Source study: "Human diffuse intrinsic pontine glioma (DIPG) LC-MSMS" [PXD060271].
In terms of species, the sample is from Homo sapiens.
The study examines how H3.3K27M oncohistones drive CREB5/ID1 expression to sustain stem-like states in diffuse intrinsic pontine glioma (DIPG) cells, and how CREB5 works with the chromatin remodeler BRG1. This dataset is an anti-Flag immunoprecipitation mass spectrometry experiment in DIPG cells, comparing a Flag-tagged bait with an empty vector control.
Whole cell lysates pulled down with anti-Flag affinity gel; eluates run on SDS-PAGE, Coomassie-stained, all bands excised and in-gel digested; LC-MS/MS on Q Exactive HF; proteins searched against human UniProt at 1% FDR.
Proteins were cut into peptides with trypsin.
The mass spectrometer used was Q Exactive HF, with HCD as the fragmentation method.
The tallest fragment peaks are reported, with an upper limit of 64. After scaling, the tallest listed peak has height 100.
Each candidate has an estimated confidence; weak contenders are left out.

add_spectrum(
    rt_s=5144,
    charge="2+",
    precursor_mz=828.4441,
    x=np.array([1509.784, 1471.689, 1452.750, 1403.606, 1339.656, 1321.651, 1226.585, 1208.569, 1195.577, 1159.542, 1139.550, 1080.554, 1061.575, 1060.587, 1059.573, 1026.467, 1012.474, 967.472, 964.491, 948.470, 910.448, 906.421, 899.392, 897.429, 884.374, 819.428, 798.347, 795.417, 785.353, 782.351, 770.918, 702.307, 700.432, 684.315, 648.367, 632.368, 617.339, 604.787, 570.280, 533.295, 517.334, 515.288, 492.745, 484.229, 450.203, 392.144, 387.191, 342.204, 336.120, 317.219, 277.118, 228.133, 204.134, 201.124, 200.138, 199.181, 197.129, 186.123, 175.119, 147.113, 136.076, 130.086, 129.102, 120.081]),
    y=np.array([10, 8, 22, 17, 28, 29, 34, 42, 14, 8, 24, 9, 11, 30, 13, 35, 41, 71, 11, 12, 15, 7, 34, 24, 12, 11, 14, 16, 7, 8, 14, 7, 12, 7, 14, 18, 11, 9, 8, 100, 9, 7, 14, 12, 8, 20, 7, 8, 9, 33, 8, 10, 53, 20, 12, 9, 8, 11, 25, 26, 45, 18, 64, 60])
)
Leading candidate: DFNH[Carbamidomethyl]INVELSLLGK
Chance of being right: 65%
Measured neutral mass: 1654.874 Da
Identified fragments: 129.102 -> y(1)-H2O | 120.081 -> Imm-F | 204.134 -> y(2) | 1208.569 -> b(10)-H2O | 1026.467 -> b(8) | 1226.585 -> b(10) | 317.219 -> y(3) | 1321.651 -> b(11)-H2O | 1339.656 -> b(11) | 147.113 -> y(1) | 897.429 -> b(7) | 1139.550 -> b(9) | 1452.750 -> b(12) | 130.086 -> y(1)-NH3 | 770.918 -> y(13) 2+ | 798.347 -> b(6) | 186.123 -> y(2)-H2O | 819.428 -> prec-H2O 2+ | 1509.784 -> b(13) | 517.334 -> y(5) | 604.787 -> b(10)-H2O 2+ | 342.204 -> VEL internal | 570.280 -> b(9) 2+ | 684.315 -> b(5)